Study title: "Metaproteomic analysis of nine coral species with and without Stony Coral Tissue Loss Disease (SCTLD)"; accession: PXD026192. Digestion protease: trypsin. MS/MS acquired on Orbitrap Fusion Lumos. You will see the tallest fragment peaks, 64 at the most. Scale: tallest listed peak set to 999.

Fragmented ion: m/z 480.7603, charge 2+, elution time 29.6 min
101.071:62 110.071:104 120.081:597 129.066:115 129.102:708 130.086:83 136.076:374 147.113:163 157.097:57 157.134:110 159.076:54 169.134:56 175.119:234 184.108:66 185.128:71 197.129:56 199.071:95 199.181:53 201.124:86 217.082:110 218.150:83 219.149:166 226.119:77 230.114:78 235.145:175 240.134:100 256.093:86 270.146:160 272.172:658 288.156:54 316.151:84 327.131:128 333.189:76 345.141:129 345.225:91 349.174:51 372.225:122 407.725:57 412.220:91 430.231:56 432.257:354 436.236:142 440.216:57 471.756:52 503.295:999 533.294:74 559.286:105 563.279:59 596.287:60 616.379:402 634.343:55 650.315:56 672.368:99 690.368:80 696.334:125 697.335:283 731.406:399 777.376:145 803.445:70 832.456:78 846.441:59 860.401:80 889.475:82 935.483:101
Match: AGTN[Deamidated]IASGLR
ID confidence: very strong, 99%
Elemental formula: C39H69N13O15; Monoisotopic mass: 959.5036 Da; Cleavages seen: 8 of 9; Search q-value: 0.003; Observed mass: 959.506 Da; Stretches of unproven order: G8-L9
Annotated peaks: 175.119 y1 +R, 345.225 y3 +GL, 432.257 y4 +S, 503.295 y5 +A, 616.379 y6 +I, 731.406 y7 +N[Deamidated], 832.456 y8 +T, 889.475 y9 +G, 129.066 b2 +AG, 230.114 b3 +T, 345.141 b4 +N[Deamidated], 407.725 y8-H2O^2, 436.236 y9-H2O^2, 327.131 b4-H2O, 440.216 b5-H2O, 101.071 a2, 471.756 parent-H2O^2